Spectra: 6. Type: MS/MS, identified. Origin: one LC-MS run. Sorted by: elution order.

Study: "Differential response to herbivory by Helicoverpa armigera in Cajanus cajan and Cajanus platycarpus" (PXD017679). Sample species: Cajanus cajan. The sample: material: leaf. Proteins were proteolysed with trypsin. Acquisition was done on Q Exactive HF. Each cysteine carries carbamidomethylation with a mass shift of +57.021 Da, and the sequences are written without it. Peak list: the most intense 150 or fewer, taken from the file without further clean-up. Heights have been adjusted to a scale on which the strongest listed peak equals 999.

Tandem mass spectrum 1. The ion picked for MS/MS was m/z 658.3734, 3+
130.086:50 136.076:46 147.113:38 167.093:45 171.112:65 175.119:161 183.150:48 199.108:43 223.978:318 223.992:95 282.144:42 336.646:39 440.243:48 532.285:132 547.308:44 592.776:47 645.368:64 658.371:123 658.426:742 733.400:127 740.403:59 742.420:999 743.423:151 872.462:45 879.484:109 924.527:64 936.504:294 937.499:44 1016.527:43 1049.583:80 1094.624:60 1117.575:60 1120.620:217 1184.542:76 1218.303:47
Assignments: 175.119 = y1+ +R | 532.285 = y6+ | 645.368 = y7+ +L | 742.420 = y8+ +P | 879.484 = y9+ +H | 440.243 = y9++ | 936.504 = y10+ +G | 1049.583 = y11+ +L | 1120.620 = y12+ +A | 740.403 = b8+ | 924.527 = b10+ +IA | 1094.624 = b12+ +LG | 658.371 = precursor+++ | 171.112 = internal LG | 743.423 = y8+ isotope
Hits:
1. KVNVNGGAIALGHPLGATGAR	90%
Mods: none | Chemical formula: C85H145N29O25 | Mass error: +0.9 ppm | Bonds covered: 9 of 20 | Taxon: Cajanus cajan | Stretches of unproven order: K1-A8, G16-A20

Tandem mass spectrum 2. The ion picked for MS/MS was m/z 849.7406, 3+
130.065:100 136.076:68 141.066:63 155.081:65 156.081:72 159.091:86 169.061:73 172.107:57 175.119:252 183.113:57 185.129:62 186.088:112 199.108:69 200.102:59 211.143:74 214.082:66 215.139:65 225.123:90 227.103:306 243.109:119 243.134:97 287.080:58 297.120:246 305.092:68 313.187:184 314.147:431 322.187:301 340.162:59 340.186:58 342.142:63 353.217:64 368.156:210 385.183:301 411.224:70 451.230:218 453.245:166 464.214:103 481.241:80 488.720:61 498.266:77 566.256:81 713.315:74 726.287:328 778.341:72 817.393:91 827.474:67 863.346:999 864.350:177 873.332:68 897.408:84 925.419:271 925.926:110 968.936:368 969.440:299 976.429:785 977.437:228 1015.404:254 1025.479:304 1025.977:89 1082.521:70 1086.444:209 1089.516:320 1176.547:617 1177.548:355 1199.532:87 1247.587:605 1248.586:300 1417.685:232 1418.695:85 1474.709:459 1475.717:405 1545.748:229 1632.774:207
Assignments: 175.119 = y1+ +R | 322.187 = y2+ +F | 451.230 = y3+ +E | 566.256 = y4+ +D | 726.287 = y5+ +C | 863.346 = y6+ +H | 976.429 = y7+ +I | 488.720 = y7++ | 1089.516 = y8+ +I | 1176.547 = y9+ +S | 1247.587 = y10+ +A | 1417.685 = y12+ +GL | 1474.709 = y13+ +G | 1545.748 = y14+ +A | 1632.774 = y15+ +S | 925.419 = y17++ +GC | 968.936 = y18++ +S | 1025.479 = y19++ +L | 186.088 = b2+ +AN | 314.147 = b3+ +Q | 385.183 = b4+ +A | 498.266 = b5+ +L | 169.061 = b2-NH3+ | 297.120 = b3-NH3+ | 368.156 = b4-NH3+ | 481.241 = b5-NH3+ | 172.107 = internal QA-CO | 185.129 = internal AL | 200.102 = internal QA | 243.109 = internal NQ | 287.080 = internal SGC-H2O | 305.092 = internal SGC | 313.187 = internal QAL | 864.350 = y6+ isotope | 925.926 = y17++ isotope | 969.440 = y18++ isotope | 977.437 = y7+ isotope | 1025.977 = y19++ isotope | 1177.548 = y9+ isotope | 1248.586 = y10+ isotope | 1418.695 = y12+ isotope | 1475.717 = y13+ isotope
Hits:
1. ANQALLSGCSAGGLASIIHCDEFR	99%
Mods: only the fixed ones | Chemical formula: C106H171N33O36S2 | Mass error: -0.2 ppm | Bonds covered: 20 of 23 | Taxon: Cajanus cajan | Stretches of unproven order: A1-N2, G8-C9, G13-L14

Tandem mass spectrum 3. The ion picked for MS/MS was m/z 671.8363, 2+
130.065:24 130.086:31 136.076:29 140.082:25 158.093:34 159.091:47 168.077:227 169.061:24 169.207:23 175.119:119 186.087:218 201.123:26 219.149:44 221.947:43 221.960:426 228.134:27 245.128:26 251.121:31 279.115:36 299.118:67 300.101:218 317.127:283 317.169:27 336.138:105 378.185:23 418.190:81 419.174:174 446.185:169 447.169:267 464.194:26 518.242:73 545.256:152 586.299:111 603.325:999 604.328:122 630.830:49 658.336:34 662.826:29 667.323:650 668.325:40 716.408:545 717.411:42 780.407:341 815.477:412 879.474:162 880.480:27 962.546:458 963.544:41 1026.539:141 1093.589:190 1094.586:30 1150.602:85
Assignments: 175.119 = y1+ +R | 667.323 = y5+ | 780.407 = y6+ +I | 879.474 = y7+ +V | 1026.539 = y8+ +F | 186.087 = b2+ +QG | 317.127 = b3+ +M | 464.194 = b4+ +F | 603.325 = y5-CH4SO+ | 716.408 = y6-CH4SO+ | 815.477 = y7-CH4SO+ | 962.546 = y8-CH4SO+ | 1093.589 = y9-CH4SO+ | 1150.602 = y10-CH4SO+ | 168.077 = b2-H2O+ | 169.061 = b2-NH3+ | 299.118 = b3-H2O+ | 300.101 = b3-NH3+ | 446.185 = b4-H2O+ | 447.169 = b4-NH3+ | 545.256 = b5-H2O+ | 658.336 = b6-H2O+ | 158.093 = a2+ | 662.826 = precursor-H2O++ | 245.128 = internal PF | 251.121 = internal MF-CO | 279.115 = internal MF | 336.138 = internal GMF | 378.185 = internal MFV | 604.328 = y5-CH4SO+ isotope | 668.325 = y5+ isotope | 717.411 = y6-CH4SO+ isotope | 880.480 = y7+ isotope | 963.544 = y8-CH4SO+ isotope | 1094.586 = y9-CH4SO+ isotope
Hits:
1. QGMFVIPFM[Oxidation]TR	99%
Mods: oxidation on M9 | Chemical formula: C61H95N15O15S2 | Mass error: +0.5 ppm | Bonds covered: 6 of 10 | Stretches of unproven order: Q1-G2, P7-T10

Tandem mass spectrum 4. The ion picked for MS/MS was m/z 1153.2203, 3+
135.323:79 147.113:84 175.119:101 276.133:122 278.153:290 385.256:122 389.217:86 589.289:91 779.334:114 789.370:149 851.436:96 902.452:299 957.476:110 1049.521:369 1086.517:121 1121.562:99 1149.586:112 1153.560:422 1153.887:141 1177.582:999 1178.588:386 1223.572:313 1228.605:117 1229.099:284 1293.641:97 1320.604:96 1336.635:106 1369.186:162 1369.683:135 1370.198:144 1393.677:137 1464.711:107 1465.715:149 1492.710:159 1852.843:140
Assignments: 147.113 = y1+ +K | 278.153 = y2+ +M | 957.476 = y8+ | 1086.517 = y9+ +E | 1223.572 = y10+ +H | 1393.677 = y12+ +GI | 1464.711 = y13+ +A | 1852.843 = y17+ | 789.370 = b6+ | 902.452 = b7+ +L | 1049.521 = b8+ +F | 1177.582 = b9+ +Q | 589.289 = b9++ | 1492.710 = b12+ +PSM | 1149.586 = a9+ | 276.133 = internal FQ | 389.217 = internal LFQ | 1178.588 = b9+ isotope | 1465.715 = y13+ isotope
Hits:
1. FRCPEVLFQPSMIGMEAAGIHETTYNSIMK	90%
Mods: only the fixed ones | Chemical formula: C152H237N39O45S4 | Mass error: +1.5 ppm | Bonds covered: 13 of 29 | Stretches of unproven order: F1-V6, P10-M12, G14-A17, G19-I20, T23-I28

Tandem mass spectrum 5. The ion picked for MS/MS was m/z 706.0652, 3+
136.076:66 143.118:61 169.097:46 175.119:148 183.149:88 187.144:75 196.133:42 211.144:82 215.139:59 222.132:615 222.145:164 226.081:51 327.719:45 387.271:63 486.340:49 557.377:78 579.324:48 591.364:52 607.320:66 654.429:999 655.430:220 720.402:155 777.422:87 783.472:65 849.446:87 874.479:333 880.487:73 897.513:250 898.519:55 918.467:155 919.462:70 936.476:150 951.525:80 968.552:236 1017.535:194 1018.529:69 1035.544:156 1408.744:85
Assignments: 175.119 = y1+ +R | 387.271 = y3+ +VI | 486.340 = y4+ +V | 557.377 = y5+ +A | 654.429 = y6+ +P | 327.719 = y6++ | 783.472 = y7+ +E | 897.513 = y8+ +N | 968.552 = y9+ +A | 607.320 = b5+ | 720.402 = b6+ +L | 849.446 = b7+ +E | 936.476 = b8+ +S | 1035.544 = b9+ +V | 880.487 = y8-NH3+ | 951.525 = y9-NH3+ | 918.467 = b8-H2O+ | 1017.535 = b9-H2O+ | 215.139 = a2+ | 579.324 = a5+ | 169.097 = internal PA | 655.430 = y6+ isotope | 898.519 = y8+ isotope | 1018.529 = b9-H2O+ isotope
Hits:
1. ELLNHLESVLANEPAVVIR	99%
Mods: none | Chemical formula: C94H158N26O29 | Mass error: +2.3 ppm | Bonds covered: 13 of 18 | Taxon: Cajanus cajan | Stretches of unproven order: E1-H5, V17-I18

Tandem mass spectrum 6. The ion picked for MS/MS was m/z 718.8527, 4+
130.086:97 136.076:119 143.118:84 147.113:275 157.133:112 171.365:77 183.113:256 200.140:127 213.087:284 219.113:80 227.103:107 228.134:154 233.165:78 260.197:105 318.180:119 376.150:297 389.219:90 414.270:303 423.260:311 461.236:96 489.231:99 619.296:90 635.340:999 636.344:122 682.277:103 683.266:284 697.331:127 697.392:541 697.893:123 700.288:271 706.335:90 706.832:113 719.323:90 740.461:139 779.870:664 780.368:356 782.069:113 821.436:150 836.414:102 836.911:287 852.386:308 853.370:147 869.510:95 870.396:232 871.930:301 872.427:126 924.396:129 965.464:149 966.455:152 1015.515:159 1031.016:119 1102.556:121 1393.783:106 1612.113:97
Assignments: 147.113 = y1+ +K | 260.197 = y2+ +L | 423.260 = y3+ +Y | 635.340 = y5+ +PD | 821.436 = y7+ +SV | 1015.515 = y9+ +GH | 1102.556 = y10+ +S | 706.335 = y13++ +DGH | 779.870 = y14++ +F | 836.414 = y15++ +I | 871.930 = y16++ +A | 228.134 = b2+ +QV | 700.288 = b6+ | 870.396 = b8+ +LG | 130.086 = y1-NH3+ | 697.331 = y13-H2O++ | 682.277 = b6-H2O+ | 683.266 = b6-NH3+ | 852.386 = b8-H2O+ | 853.370 = b8-NH3+ | 965.464 = b9-H2O+ | 966.455 = b9-NH3+ | 200.140 = a2+ | 213.087 = internal PD | 219.113 = internal FA | 318.180 = internal GLF | 376.150 = internal PDY | 389.219 = internal GLFA | 489.231 = internal PDYL | 136.076 = imm(Y) | 636.344 = y5+ isotope | 706.832 = y13++ isotope | 780.368 = y14++ isotope | 872.427 = y16++ isotope
Hits:
1. QVDNNELGLFAIFDGHSGHSVPDYLK	99%
Mods: none | Chemical formula: C129H190N34O41 | Mass error: -0.4 ppm | Bonds covered: 14 of 25 | Taxon: Cajanus cajan | Stretches of unproven order: Q1-V2, D3-E6, L7-G8, L9-F10, D14-H16, G18-H19, S20-V21, P22-D23